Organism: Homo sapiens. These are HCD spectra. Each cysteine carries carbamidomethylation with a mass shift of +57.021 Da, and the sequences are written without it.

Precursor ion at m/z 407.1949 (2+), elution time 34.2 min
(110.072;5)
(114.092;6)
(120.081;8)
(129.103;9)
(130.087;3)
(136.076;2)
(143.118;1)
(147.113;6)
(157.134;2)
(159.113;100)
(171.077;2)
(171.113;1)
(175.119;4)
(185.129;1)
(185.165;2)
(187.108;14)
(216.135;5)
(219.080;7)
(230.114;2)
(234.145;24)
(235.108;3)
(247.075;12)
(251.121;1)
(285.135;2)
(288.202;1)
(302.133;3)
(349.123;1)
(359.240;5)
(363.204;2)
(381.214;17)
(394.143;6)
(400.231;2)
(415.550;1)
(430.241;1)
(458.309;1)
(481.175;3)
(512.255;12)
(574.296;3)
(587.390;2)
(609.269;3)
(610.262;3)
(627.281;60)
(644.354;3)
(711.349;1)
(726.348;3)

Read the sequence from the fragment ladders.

Given a precursor m/z of 407.1949 and a charge of 2+, the neutral mass equals 812.375 Da.

The y-ion series, read from the C-terminus, with a start of 19.018 (water plus a proton):
y1 147.113: +128.095 = K
y2 234.145: +87.032 = S
y3 381.214: +147.069 = F
y4 512.255: +131.041 = M
y5 627.281: +115.026 = D
y6 726.348: +99.067 = V
Last y -> MH+ (whole peptide): 87.03 = S

b series | from N-terminus | start H+ (1.007):
b2 187.108: +186.101 = maybe S + V; order not shown
b3 302.133: +115.025 = D

Matched peptide: SVDMFSK. Calculated mass: 812.374 Da.

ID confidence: secure, 99%
Identified fragments:
- y1 +K, 147.113
- y2 +S, 234.145
- y3 +F, 381.214
- y4 +M, 512.255
- y5 +D, 627.281
- y6 +V, 726.348
- b2 +SV, 187.108
- b3 +D, 302.133
- y1-H2O, 129.103
- y1-NH3, 130.087
- y2-H2O, 216.135
- y3-H2O, 363.204
- y5-H2O, 609.269
- a2, 159.113
- internal-DM-CO, 219.080
- internal-FS, 235.108
- internal-DM, 247.075
- internal-DMF, 394.143
- internal-DMFS, 481.175
- Imm-F, 120.081